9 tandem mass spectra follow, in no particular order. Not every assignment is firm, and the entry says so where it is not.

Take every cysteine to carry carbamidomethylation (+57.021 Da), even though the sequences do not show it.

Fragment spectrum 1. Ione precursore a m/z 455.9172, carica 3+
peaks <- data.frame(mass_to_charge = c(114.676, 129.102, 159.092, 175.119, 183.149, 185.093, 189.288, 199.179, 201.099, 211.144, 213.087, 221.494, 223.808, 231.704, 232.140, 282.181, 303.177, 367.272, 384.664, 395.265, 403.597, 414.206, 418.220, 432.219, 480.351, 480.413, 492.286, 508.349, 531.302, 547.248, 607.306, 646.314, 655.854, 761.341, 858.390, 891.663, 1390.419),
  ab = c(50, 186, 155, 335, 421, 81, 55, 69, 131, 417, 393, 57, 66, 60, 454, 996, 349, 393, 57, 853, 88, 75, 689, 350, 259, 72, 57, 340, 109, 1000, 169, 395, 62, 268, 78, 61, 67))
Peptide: KYSIDLNLWGR as its M+1 isotope, probability 99%
Matched intensity: 21%
Protein's organism: Nitrososphaera viennensis
Order not fixed by the main ion series: K1-D5, L6-N7
Matched peaks:
mz,ion
175.119,y1
232.140,y2
418.220,y3
531.302,y4
607.306,b5
201.099,y3-NH3^2+
159.092,imm. W

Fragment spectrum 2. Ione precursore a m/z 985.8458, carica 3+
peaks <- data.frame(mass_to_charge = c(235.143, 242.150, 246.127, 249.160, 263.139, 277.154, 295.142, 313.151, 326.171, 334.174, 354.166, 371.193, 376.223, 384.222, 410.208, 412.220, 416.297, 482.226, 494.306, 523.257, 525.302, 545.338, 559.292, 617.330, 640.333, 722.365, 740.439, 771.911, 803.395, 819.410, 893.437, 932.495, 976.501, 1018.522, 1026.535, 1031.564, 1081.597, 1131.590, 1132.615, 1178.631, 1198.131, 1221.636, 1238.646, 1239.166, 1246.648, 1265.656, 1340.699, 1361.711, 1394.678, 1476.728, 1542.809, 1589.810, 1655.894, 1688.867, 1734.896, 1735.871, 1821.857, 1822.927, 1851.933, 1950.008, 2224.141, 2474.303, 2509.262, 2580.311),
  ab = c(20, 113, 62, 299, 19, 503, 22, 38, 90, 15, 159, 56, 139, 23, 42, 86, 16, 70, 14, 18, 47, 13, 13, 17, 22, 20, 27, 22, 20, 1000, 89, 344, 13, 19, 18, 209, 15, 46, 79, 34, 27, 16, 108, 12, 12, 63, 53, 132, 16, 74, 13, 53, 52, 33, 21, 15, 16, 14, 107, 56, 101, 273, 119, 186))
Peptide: IYVAN[Deamidated]GITATVYVIDGGDTGSKVDEIRK, probability 80%
Matched peaks:
mz,ion
416.297,y3
545.338,y4
1132.615,y10
1361.711,y13
1476.728,y14
1589.810,y15
1688.867,y16
1851.933,y17
1026.535,y19^2+
2224.141,y21
2509.262,y24
2580.311,y25
277.154,b2
376.223,b3
249.160,a2
334.174,internal YVA

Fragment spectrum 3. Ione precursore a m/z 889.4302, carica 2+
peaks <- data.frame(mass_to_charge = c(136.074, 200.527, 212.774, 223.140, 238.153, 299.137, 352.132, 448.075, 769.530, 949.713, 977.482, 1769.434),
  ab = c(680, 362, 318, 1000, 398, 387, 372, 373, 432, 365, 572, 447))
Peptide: GMYYATLSTVGDEKNK as its M+1 isotope, probability 60%
Matched peaks:
mz,ion
977.482,y9
352.132,b3
136.074,imm. Y

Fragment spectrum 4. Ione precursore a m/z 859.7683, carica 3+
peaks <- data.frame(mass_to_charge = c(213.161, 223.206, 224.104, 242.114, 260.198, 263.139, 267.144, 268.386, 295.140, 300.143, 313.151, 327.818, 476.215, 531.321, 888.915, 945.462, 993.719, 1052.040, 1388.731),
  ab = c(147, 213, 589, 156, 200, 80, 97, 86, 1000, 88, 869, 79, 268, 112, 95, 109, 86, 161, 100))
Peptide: [Carbamyl]-PTAYVLINCDLGSEEDIIRDLK, probability 40%
Matched peaks:
mz,ion
260.198,y2
531.321,y4
888.915,y15^2+
945.462,y16^2+
242.114,b2
313.151,b3
476.215,b4
224.104,b2-H2O
295.140,b3-H2O
213.161,internal VL
263.139,internal YV

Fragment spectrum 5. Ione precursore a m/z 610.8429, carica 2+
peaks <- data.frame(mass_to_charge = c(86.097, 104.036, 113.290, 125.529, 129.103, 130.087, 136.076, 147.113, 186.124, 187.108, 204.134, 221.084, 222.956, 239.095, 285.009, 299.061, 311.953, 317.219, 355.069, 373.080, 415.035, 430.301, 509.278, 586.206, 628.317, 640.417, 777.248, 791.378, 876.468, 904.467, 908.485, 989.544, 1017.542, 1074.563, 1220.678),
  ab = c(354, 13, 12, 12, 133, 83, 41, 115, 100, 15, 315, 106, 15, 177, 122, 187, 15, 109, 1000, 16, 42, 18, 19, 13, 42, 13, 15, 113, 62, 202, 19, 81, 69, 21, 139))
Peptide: [Carbamyl]-LRWEYLLGK, probability 75%
Matched peaks:
mz,ion
147.113,y1
204.134,y2
317.219,y3
430.301,y4
908.485,y7
628.317,b4
791.378,b5
904.467,b6
1017.542,b7
509.278,b7^2+
1074.563,b8
130.087,y1-NH3
186.124,y2-H2O
187.108,y2-NH3
129.103,a1
876.468,a6
1220.678,p
86.097,imm. L/I
136.076,imm. Y

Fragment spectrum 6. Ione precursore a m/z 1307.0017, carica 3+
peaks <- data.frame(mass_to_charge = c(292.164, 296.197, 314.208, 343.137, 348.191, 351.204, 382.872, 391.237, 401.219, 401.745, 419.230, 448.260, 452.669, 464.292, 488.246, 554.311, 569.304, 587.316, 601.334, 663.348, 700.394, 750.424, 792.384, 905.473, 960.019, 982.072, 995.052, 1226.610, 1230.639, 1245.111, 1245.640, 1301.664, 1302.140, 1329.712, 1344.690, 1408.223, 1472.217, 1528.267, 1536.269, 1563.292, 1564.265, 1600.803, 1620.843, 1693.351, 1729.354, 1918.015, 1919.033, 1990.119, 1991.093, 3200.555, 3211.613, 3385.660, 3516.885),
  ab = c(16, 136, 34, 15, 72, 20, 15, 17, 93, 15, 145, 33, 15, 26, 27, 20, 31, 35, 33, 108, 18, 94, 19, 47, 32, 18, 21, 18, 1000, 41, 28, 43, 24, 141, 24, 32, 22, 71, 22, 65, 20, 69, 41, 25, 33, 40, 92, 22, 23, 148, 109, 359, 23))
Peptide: ISLFASVEQQNVISCHDAPSIYKVPEVIESQGMLK as its M+2 isotope, probability 45%; else ISLFASVEQQN[Deamidated]VISCHDAPSIYKVPEVIESQGMLK as its M+1 isotope, probability 35%; else ISLFASVEQQ[Deamidated]NVISCHDAPSIYKVPEVIESQGMLK as its M+1 isotope, probability 5%
Deamidation and a 13C precursor both add about 1 Da.
Protein's organism: Nitrososphaera viennensis
Matched peaks, taking the likeliest candidate:
mz,ion
391.237,y3
448.260,y4
663.348,y6
792.384,y7
905.473,y8
1230.639,y11
1329.712,y12
1620.843,y14
1918.015,y17
995.052,y18^2+
3385.660,y30
1693.351,y30^2+
314.208,b3
1563.292,b28^2+
296.197,b3-H2O
601.334,b6-H2O
700.394,b7-H2O
292.164,internal YK
348.191,internal SLF
419.230,internal SLFA
1919.033,y17 13C

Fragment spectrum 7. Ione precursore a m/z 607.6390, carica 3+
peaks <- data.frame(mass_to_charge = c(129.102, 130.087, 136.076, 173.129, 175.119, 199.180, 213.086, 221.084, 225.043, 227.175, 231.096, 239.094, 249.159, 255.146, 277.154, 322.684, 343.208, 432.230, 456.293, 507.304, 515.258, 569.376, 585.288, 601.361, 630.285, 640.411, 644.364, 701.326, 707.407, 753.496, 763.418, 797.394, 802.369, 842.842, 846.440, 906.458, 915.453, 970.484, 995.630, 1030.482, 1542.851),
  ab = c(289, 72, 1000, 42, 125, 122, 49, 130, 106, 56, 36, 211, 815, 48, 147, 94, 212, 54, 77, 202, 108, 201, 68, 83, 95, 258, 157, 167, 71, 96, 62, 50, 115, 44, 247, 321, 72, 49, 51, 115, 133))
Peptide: [Carbamyl]-PRPIHFDLTADNPER, probability 85%
Matched intensity: 24%
Protein's organism: Nitrososphaera viennensis
Order not fixed by the main ion series: P1-I4, N12-E14
Matched peaks:
mz,ion
175.119,y1
515.258,y4
630.285,y5
701.326,y6
802.369,y7
915.453,y8
1030.482,y9
507.304,b4
644.364,b5
322.684,b5^2+
906.458,b7

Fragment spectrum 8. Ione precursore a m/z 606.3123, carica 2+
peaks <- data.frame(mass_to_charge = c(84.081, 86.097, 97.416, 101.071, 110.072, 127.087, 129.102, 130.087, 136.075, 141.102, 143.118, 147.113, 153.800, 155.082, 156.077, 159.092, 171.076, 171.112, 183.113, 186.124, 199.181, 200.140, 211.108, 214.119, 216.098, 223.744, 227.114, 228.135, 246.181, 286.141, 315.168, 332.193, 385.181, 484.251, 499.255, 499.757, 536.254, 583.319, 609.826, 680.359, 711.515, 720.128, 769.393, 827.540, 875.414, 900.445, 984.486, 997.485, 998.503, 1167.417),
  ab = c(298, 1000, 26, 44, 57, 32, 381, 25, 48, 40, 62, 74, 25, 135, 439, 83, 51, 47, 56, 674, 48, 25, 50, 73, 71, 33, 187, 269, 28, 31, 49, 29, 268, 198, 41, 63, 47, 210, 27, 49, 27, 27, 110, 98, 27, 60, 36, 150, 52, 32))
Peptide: NVPGYAFSEVK as its M+1 isotope, probability 70%
Matched peaks:
mz,ion
147.113,y1
246.181,y2
680.359,y6
900.445,y8
997.485,y9
499.255,y9^2+
214.119,b2
129.102,y1-H2O
130.087,y1-NH3
186.124,a2
536.254,internal PGYAF
84.081,imm. K-NH3
136.075,imm. Y
499.757,y9^2+ 13C

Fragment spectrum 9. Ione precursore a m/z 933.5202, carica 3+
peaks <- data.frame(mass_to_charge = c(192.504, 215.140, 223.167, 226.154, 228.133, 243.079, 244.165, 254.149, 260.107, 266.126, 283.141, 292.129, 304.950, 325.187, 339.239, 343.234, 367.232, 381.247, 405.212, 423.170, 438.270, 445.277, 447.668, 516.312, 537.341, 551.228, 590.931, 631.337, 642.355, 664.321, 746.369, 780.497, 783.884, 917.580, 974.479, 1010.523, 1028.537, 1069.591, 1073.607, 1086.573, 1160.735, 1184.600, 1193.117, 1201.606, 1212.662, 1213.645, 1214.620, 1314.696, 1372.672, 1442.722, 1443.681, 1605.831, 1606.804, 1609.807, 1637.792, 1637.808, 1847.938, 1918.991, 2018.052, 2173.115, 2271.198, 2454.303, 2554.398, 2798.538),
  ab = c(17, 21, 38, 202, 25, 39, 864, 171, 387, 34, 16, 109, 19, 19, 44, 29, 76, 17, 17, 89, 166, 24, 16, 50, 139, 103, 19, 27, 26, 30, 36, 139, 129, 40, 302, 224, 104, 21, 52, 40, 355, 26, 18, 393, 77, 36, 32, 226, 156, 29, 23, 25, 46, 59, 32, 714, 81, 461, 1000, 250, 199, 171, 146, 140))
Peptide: GITVRDTAVDALCHGAPLAVPGVIAVPK as its M+1 isotope, probability 90%
Matched intensity: 66%
Protein's organism: Nitrososphaera viennensis
Order not fixed by the main ion series: G1-D6, T7-D10, A11-L12, H14-G15, P17-L18, P21-G22, I24-A25, P27-K28
Matched peaks:
mz,ion
244.165,y2
343.234,y3
780.497,y8
1160.735,y12
642.355,b6
1028.537,b10
1212.662,b12
1372.672,b13
783.884,b15^2+
1637.808,b16
1847.938,b18
1918.991,b19
2018.052,b20
1086.573,b22^2+
2271.198,b23
2554.398,b26
226.154,y2-H2O
1069.591,y22-H2O^2+
254.149,b3-H2O
1010.523,b10-H2O
746.369,b14-H2O^2+
1609.807,a16
215.140,internal IT
266.126,internal HGA
325.187,internal AVPG
367.232,internal PGVI
381.247,internal PLAV
438.270,internal PGVIA
537.341,internal PGVIAV

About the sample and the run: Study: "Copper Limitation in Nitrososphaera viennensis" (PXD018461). The sample material stems from Nitrososphaera viennensis EN76. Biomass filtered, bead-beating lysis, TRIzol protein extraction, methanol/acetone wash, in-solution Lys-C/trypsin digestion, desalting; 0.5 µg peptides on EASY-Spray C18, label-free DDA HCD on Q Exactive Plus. The proteins were cleaved with trypsin. MS/MS acquired on Q Exactive Plus. Fragments with a clear isotope pattern were recalculated as singly charged ions.